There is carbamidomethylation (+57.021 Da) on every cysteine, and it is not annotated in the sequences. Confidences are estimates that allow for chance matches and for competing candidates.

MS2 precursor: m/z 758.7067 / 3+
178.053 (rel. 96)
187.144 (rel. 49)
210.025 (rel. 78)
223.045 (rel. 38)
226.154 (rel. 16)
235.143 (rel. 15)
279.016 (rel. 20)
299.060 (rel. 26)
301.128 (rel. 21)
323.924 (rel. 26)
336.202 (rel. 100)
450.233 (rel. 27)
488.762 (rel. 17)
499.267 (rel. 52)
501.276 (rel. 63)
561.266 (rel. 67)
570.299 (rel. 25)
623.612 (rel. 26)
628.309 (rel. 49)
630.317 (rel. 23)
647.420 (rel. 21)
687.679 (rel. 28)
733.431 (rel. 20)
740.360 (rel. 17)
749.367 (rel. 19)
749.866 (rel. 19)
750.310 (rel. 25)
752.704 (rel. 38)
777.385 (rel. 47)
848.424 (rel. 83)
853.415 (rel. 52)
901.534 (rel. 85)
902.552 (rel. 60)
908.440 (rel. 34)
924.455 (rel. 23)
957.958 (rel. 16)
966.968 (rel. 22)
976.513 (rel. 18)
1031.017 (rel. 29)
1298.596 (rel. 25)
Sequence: GGARVEPADASGTEKAFEPATGR (confidence 90%)
Theoretical neutral mass: 2273.1036 Da; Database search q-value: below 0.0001; Species: Homo sapiens; Measured neutral mass: 2273.098 Da; Order taken from the database: G1-R4, V5-E6, P7-D9, S11-E14, P19-R23
Explained peaks: {"y5": 501.276, "y6": 630.317, "y7": 777.385, "y8": 848.424, "y9": 976.513, "y9²⁺": 488.762, "y19²⁺": 966.968, "b6": 570.299, "b9": 853.415, "b10": 924.455, "b14": 1298.596, "b16²⁺": 749.367, "y18-H2O²⁺": 908.440, "y19-H2O²⁺": 957.958, "b16-H2O²⁺": 740.360, "prec-H2O³⁺": 752.704, "b16²⁺ 13C": 749.866}

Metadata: Species in the dataset: Homo sapiens and Mus musculus. Digested with trypsin. Spectra were acquired on Q Exactive.